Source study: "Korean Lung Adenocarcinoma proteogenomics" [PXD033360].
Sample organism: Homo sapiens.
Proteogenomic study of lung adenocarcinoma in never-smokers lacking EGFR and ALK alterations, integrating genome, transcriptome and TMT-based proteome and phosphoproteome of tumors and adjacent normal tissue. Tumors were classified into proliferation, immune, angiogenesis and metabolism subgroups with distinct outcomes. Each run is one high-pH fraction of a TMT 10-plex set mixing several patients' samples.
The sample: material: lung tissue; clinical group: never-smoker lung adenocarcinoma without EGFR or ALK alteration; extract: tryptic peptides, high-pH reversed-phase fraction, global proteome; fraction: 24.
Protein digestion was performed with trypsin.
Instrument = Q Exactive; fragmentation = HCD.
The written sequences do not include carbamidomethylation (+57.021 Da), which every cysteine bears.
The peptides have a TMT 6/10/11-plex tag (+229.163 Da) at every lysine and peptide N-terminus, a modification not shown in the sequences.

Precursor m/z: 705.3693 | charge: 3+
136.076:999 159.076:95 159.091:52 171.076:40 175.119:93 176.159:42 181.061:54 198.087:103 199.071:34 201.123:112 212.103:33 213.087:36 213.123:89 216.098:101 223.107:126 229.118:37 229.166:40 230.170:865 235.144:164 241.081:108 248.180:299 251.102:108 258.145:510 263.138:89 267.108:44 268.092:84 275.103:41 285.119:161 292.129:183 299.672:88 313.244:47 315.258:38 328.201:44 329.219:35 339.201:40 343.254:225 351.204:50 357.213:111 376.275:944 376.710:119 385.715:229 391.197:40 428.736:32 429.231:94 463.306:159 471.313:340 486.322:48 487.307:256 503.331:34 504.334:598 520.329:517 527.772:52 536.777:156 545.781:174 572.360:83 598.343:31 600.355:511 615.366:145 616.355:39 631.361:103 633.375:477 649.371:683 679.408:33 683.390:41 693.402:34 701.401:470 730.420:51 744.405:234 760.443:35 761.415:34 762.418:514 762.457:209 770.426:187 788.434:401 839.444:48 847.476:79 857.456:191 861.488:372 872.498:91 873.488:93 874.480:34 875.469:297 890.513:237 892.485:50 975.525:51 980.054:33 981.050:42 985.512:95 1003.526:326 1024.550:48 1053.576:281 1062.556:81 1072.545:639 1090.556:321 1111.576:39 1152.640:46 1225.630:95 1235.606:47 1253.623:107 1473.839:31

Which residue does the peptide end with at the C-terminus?
Lysine, i.e. K.

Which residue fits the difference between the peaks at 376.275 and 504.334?
Spacing 128.059 -> glutamine (Q), residue mass 128.059.

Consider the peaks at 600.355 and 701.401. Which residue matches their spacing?
The difference is 101.046, which corresponds to threonine (T), residue mass 101.048.

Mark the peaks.
376.28 -> y1 +K, 504.33 -> y2 +Q, 633.38 -> y3 +E, 762.42 -> y4 +E, 861.49 -> y5 +V, 1024.55 -> y6 +Y, 1111.58 -> y7 +S, 343.25 -> b1 +L, 471.31 -> b2 +Q, 600.36 -> b3 +E, 701.40 -> b4 +T, 788.43 -> b5 +S, 875.47 -> b6 +S, 1003.53 -> b7 +Q, 1090.56 -> b8 +S, 1253.62 -> b9 +Y, 486.32 -> y2-H2O, 487.31 -> y2-NH3, 615.37 -> y3-H2O, 616.36 -> y3-NH3, 744.41 -> y4-H2O, 683.39 -> b4-H2O, 770.43 -> b5-H2O, 857.46 -> b6-H2O, 985.51 -> b7-H2O, 1072.55 -> b8-H2O, 1235.61 -> b9-H2O, 315.26 -> a1, 572.36 -> a3, 760.44 -> a5, 847.48 -> a6, 975.53 -> a7, 1062.56 -> a8, 1225.63 -> a9, 198.09 -> internal-SQ-H2O, 201.12 -> internal-VE-CO, 216.10 -> internal-SQ, 223.11 -> internal-SY-CO, 229.12 -> internal-VE, 235.14 -> internal-YV-CO, 251.10 -> internal-SY, 263.14 -> internal-YV, 136.08 -> imm. Y, 230.17 -> whole tag

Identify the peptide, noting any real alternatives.
1. LQETSSQSYVEEQK (high, 99%)

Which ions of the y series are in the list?
y1, y2, y3, y4, y5, y6 and y7.